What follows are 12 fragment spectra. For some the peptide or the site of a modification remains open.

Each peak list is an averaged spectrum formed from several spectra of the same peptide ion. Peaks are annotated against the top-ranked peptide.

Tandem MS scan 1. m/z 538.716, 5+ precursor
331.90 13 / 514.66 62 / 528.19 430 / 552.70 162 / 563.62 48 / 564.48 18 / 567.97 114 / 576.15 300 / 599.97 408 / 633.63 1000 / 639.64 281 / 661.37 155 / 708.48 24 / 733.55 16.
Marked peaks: 639.64 = y13+++; 661.37 = b3 +[iTRAQ8plex]-VEQ; 576.15 = y11-H2O+++; 552.70 = y10-H2O+++ or y10-NH3+++; 633.63 = a3 or y13-H2O+++
Rank 1: [iTRAQ8plex]-VEQITAALQTGTSSDK[iTRAQ8plex]K[iTRAQ8plex] (weak, 60%)

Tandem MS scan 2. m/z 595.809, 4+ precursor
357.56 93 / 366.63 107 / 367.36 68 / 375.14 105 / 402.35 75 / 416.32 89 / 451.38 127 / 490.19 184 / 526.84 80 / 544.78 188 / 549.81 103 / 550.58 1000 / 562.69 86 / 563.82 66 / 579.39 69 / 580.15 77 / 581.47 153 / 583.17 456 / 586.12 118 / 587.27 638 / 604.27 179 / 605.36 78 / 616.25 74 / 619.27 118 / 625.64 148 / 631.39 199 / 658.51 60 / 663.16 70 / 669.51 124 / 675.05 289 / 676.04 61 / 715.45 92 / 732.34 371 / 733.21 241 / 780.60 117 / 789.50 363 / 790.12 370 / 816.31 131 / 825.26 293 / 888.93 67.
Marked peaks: 375.14 = y3 +AER; 490.19 = y4 +D; 604.27 = y5 +N; 732.34 = y6 +Q; 366.63 = y6++; 402.35 = y7++ +A; 416.32 = b5++; 675.05 = b10++; 789.50 = b12++ +DN; 825.26 = b13++ +A; 780.60 = b12-H2O++; 605.36 = y5 13C
Rank 1: [iTRAQ8plex]-GLENLAHPVLDNAQNDAER (strong, 90%)
Molecular formula: C93[13C]7H162N31[15N]O35; Bond coverage: 7 of 18

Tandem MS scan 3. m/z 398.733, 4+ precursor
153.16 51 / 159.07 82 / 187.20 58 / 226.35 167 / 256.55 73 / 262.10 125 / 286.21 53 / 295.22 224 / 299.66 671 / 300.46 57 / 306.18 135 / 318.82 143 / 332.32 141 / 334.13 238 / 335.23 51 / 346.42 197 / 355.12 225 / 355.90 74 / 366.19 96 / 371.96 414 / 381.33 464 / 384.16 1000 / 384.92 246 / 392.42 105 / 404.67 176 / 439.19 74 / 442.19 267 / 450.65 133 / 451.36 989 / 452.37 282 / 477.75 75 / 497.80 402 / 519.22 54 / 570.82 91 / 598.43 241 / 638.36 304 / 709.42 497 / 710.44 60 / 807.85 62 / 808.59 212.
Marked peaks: 451.36 = y1 +K[iTRAQ8plex]; 226.35 = y1++; 598.43 = y2 +F; 299.66 = y2++; 442.19 = y4++ +VW; 477.75 = y5++ +A; 570.82 = y7++ +GE; 638.36 = b3 +[iTRAQ8plex]-FGE; 709.42 = b4 +A; 355.12 = b4++; 808.59 = b5 +V; 404.67 = b5++; 497.80 = b6++ +W; 346.42 = b4-H2O++; 159.07 = immonium W; 710.44 = b4 13C
Rank 1: [iTRAQ8plex]-FGEAVWFK[iTRAQ8plex] (very strong, 99%)
Molecular formula: C64[13C]14H114N16[15N]2O17; Bond coverage: 6 of 7

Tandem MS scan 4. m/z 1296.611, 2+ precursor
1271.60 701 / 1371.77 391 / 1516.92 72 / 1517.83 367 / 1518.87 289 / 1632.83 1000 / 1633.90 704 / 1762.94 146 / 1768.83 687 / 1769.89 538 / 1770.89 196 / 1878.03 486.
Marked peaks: 1768.83 = y16; 1271.60 = b9; 1517.83 = b11 +VF; 1632.83 = b12 +D; 1516.92 = y14-H2O; 1518.87 = b11 13C; 1633.90 = b12 13C; 1769.89 = y16 13C
Rank 1: [iTRAQ8plex]-NNAGYPHNVVFDEDEIPSGVD (weak, 60%)

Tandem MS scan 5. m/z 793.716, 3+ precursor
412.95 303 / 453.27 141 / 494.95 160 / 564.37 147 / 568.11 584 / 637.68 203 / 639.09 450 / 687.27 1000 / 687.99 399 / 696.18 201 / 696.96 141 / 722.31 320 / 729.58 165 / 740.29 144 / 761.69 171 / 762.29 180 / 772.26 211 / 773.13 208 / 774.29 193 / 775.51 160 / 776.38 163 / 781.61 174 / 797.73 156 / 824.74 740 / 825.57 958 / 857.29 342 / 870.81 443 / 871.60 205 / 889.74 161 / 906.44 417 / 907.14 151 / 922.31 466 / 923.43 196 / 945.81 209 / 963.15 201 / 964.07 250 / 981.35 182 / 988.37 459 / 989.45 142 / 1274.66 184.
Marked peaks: 453.27 = y3 +MM[Oxidation]R; 568.11 = y4 +D; 639.09 = y5 +A; 857.29 = y7 +AF; 988.37 = y8 +M; 494.95 = y8++; 729.58 = y13++; 981.35 = y17++; 922.31 = b5; 696.18 = b10++; 762.29 = b11++ +M; 797.73 = b12++ +A; 870.81 = b13++ +F; 906.44 = b14++ +A; 964.07 = b15++ +D; 637.68 = b9-H2O++; 687.27 = b10-H2O++; 923.43 = b5 13C; 989.45 = y8 13C
Rank 1: [iTRAQ8plex]-LFEIDPDGTVMAFADMM[Oxidation]R (weak, 50%); [iTRAQ8plex]-LFEIDPDGTVMAFADM[Oxidation]MR (weak, 40%)
From protein: Stearoyl-[acyl-carrier-protein] 9-desaturase 7, chloroplastic (FAB2, O22832)

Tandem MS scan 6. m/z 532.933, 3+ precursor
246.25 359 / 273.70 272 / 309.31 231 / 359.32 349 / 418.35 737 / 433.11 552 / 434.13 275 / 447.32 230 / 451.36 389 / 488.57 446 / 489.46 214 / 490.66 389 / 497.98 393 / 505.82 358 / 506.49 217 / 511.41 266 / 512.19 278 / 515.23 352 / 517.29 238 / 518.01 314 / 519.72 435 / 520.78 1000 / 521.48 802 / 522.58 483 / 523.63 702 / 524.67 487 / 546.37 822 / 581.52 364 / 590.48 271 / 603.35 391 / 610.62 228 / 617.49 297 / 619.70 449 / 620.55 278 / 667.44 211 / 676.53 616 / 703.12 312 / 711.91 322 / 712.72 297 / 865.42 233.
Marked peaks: 246.25 = y2 +AR; 359.32 = y3 +L; 603.35 = y5 +DE; 865.42 = y7 +DM[Oxidation]; 433.11 = y7++; 490.66 = y8++ +D; 590.48 = y10++ +QA; 418.35 = b1 +[iTRAQ8plex]-L; 617.49 = b3 +QA; 309.31 = b3++; 497.98 = b6++ +DDM[Oxidation]; 676.53 = b9++ +DEL; 711.91 = b10++ +A; 517.29 = y9-H2O++; 667.44 = b9-H2O++; 703.12 = b10-H2O++; 546.37 = b2 or b7-H2O++
Rank 1: [iTRAQ8plex]-LQADDM[Oxidation]DELAR (very strong, 99%)
Molecular formula: C58[13C]7H109N18[15N]O25S; Bond coverage: 7 of 10; From protein: Ferredoxin--nitrite reductase, chloroplastic (NIR1, Q39161)

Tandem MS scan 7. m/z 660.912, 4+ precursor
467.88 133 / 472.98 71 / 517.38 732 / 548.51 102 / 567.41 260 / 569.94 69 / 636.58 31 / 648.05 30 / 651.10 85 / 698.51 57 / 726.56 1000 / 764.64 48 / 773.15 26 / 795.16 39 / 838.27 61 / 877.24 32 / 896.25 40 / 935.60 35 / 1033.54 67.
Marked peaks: 548.51 = y2 +PK[iTRAQ8plex]; 726.56 = y10++; 569.94 = y13+++ +VVG; 467.88 = b7++; 1033.54 = b8 +V; 517.38 = b8++
Rank 1: [iTRAQ8plex]-GATESAIVVGPTLLRPILPK[iTRAQ8plex] (weak, 60%)

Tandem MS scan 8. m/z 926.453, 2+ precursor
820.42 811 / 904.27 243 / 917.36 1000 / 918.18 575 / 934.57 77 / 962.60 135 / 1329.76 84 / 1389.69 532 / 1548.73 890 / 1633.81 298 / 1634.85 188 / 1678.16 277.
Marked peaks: 1389.69 = y13; 820.42 = b5; 934.57 = b6 +N; 1548.73 = b13; 1329.76 = b10-H2O; 917.36 = prec-H2O++
Rank 1: [iTRAQ8plex]-ASLDENQSPTSGGER (strong, 90%)
Molecular formula: C67[13C]7H122N23[15N]O31; Bond coverage: 4 of 14

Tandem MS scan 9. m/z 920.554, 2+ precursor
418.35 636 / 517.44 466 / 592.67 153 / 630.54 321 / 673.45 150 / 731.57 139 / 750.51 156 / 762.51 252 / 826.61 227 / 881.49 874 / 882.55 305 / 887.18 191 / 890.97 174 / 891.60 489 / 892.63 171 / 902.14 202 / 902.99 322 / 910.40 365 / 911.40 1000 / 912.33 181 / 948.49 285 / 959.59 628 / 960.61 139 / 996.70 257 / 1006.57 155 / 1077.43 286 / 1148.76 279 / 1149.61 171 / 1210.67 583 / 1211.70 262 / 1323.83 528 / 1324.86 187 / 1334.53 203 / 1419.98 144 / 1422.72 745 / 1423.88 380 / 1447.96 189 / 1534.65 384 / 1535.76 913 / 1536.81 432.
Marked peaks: 881.49 = y5; 996.70 = y6 +D; 1210.67 = y8 +TI; 1323.83 = y9 +I; 1422.72 = y10 +V; 418.35 = b1 +[iTRAQ8plex]-I; 517.44 = b2 +V; 630.54 = b3 +I; 731.57 = b4 +T; 959.59 = b6 +ID; 750.51 = y4-NH3; 826.61 = b5-H2O; 911.40 = prec-H2O++; 882.55 = y5 13C; 960.61 = b6 13C; 1211.70 = y8 13C; 1324.86 = y9 13C; 1423.88 = y10 13C
Rank 1: [iTRAQ8plex]-IVITIDNQTSK[iTRAQ8plex] (very strong, 99%)
Molecular formula: C67[13C]14H142N20[15N]2O25; Bond coverage: 6 of 10; From protein: Patellin-1 (PATL1, Q56WK6)

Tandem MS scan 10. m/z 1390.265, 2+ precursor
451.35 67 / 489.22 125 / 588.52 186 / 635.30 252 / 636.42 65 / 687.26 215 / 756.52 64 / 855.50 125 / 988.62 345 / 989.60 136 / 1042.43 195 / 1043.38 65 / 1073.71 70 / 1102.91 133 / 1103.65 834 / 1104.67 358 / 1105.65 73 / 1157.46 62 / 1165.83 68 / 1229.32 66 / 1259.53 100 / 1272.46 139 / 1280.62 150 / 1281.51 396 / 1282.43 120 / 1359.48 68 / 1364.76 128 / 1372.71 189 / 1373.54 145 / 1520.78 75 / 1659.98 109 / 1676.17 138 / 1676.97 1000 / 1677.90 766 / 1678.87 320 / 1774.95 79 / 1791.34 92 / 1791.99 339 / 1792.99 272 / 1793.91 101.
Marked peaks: 451.35 = y1 +K[iTRAQ8plex]; 635.30 = y3 +LA; 1364.76 = y10; 1520.78 = y11 +R; 1676.97 = y13 +GV; 1791.99 = y14 +D; 489.22 = b2 +[iTRAQ8plex]-AI; 588.52 = b3 +V; 988.62 = b7; 1103.65 = b8 +D; 1659.98 = y13-NH3; 1774.95 = y14-NH3; 756.52 = b5-H2O; 855.50 = b6-H2O; 636.42 = y3 13C; 989.60 = b7 13C; 1104.67 = b8 13C; 1677.90 = y13 13C; 1792.99 = y14 13C
Rank 1: [iTRAQ8plex]-AIVVSVDDGVRPNSNMADLAK[iTRAQ8plex] (very strong, 99%)
Molecular formula: C105[13C]14H203N33[15N]2O38S; Bond coverage: 8 of 20; From protein: 3-ketoacyl-CoA thiolase 5, peroxisomal (KAT5, Q570C8)

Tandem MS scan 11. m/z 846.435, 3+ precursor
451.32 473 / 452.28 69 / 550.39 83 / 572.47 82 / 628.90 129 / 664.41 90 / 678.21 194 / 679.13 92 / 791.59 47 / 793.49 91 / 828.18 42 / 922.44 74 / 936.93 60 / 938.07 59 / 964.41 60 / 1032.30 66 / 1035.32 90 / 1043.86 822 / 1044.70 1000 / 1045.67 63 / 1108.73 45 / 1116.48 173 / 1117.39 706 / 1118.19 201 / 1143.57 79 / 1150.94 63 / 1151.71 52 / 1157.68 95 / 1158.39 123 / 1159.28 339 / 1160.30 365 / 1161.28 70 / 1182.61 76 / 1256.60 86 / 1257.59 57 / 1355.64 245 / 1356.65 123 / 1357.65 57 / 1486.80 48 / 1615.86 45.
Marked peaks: 451.32 = y1 +K[iTRAQ8plex]; 550.39 = y2 +V; 664.41 = y3 +N; 793.49 = y4 +E; 922.44 = y5 +Q[Deamidated]; 1182.61 = y7 +ME; 1143.57 = b7; 572.47 = b7++; 1256.60 = b8 +L; 628.90 = b8++; 1355.64 = b9 +V; 1486.80 = b10 +M; 1615.86 = b11 +E; 1043.86 = b15++; 1035.32 = b15-H2O++; 678.21 = b9++ or b3; 452.28 = y1 13C; 1257.59 = b8 13C; 1356.65 = b9 13C
Rank 1: [iTRAQ8plex]-LMEYGNMLVMEQ[Deamidated]ENVK[iTRAQ8plex] (strong, 95%)
Molecular formula: C96[13C]14H181N25[15N]2O34S3; Bond coverage: 9 of 15; From protein: Ribulose bisphosphate carboxylase/oxygenase activase, chloroplastic (RCA, P10896)

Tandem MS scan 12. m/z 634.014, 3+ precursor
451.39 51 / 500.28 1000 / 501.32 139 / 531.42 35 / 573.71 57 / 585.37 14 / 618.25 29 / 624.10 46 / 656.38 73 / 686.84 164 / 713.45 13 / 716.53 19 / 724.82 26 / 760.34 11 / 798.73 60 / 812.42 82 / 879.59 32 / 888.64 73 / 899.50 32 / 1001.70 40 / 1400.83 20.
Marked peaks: 500.28 = y4; 656.38 = y6 +GV; 899.50 = y9 +GGE; 888.64 = b6; 1001.70 = b7 +L; 1400.83 = b12; 501.32 = y4 13C
Rank 1: [iTRAQ8plex]-GLDQGILGGEGVPPMR (strong, 90%)
Molecular formula: C75[13C]7H138N23[15N]O25S; Bond coverage: 4 of 15; From protein: Photosynthetic NDH subunit of lumenal location 4, chloroplastic (PNSL4, Q9SCY3)

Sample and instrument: The sample was sourced from Arabidopsis thaliana. Fragmentation: CID. Fragment masses are of low resolution, good to about 0.5 m/z.